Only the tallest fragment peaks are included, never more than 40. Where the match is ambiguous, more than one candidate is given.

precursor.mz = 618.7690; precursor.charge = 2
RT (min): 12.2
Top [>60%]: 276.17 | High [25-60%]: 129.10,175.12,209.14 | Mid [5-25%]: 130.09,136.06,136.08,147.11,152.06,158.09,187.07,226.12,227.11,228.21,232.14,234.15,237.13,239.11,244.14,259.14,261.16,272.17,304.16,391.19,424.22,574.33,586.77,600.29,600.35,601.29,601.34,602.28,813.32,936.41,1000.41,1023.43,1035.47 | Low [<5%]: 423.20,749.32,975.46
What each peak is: 147.11 y1; 261.16 y2; 424.22 y3; 1000.41 y8; 237.13 b2; 423.20 b4; 813.32 b7; 129.10 y1-H2O; 130.09 y1-NH3; 936.41 y8-CH4SO; 1035.47 y9-CH4SO; 749.32 b7-CH4SO; 209.14 a2; 586.77 precursor-CH4SO²⁺; 136.08 imm(Y)
Top candidate: HVDAM(+15.99)NEYNK
ID confidence: 0.99
Modified residues: oxidation on M5
Theoretical neutral mass: 1235.5241 Da
Mass error: -0.5 ppm
Cleavages seen: 5 of 9
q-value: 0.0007
Protein match: Tetratricopeptide repeat protein 14 (TTC14, Q96N46)
Position in protein: 323-332
Species: Homo sapiens
Measured neutral mass: 1235.523 Da
Residues the ladder does not order: H1-V2, D3-A4, M5-E7

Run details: The specimen is from Homo sapiens. Conditions of this sample: strain: MOLM-14; material: cells; genotype: NRAS G12C; extract: multiplexed kinase inhibitor bead enrichment. Proteolytic enzyme: trypsin. Instrument: Q Exactive HF; fragmentation: HCD.